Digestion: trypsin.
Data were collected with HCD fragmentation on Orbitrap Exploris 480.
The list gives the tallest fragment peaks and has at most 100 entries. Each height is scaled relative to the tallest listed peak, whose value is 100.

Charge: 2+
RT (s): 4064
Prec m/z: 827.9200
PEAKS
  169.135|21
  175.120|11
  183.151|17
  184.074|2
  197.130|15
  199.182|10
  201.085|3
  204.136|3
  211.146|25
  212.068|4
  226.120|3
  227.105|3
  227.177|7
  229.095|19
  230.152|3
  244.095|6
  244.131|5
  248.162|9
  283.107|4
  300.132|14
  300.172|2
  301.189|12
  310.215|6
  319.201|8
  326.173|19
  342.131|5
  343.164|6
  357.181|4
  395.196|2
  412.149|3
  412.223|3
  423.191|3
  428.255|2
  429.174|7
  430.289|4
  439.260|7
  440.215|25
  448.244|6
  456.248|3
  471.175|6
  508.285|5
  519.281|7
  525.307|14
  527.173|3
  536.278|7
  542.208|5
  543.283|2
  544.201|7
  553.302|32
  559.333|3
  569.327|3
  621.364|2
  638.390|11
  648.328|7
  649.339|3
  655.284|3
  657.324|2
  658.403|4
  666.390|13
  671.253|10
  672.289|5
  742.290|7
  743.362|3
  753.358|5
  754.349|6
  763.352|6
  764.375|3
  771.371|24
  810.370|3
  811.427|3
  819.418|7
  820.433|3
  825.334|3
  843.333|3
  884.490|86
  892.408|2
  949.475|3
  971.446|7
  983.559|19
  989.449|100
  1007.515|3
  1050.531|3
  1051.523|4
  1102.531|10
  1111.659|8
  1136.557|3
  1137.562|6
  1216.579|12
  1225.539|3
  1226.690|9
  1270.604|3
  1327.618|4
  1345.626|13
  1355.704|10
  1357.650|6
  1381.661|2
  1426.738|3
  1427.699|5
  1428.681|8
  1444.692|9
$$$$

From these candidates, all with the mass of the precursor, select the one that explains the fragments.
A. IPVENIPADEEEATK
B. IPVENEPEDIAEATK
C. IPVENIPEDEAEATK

Final answer: C, IPVENIPEDEAEATK.

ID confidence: 0.99
Fragment ions: 989.449 y9+, 553.302 b5+, 440.215 int. PVEN, 211.146 b2+, 771.371 y14++, 326.173 int. PVE, 183.151 a2+, 525.307 a5+, 1345.626 y12+, 666.390 b6+, 301.189 y3-H2O+, 1216.579 y11+, 638.390 a6+, 671.253 int. PEDEAE, 1102.531 y10+, 248.162 y2+, 1444.692 y13+, 319.201 y3+, 971.446 y9-H2O+, 519.281 y5+, 648.328 y6+, 439.260 b4+, 536.278 b5-NH3+, 343.164 int. VEN, 310.215 b3+, 763.352 y7+, 448.244 y4+, 471.175 int. PEDE, 342.131 int. PED, 1327.618 y12-H2O+, 357.181 int. ENI, 456.248 int. VENI, 1007.515 b9+, 1136.557 b10+, 230.152 y2-H2O+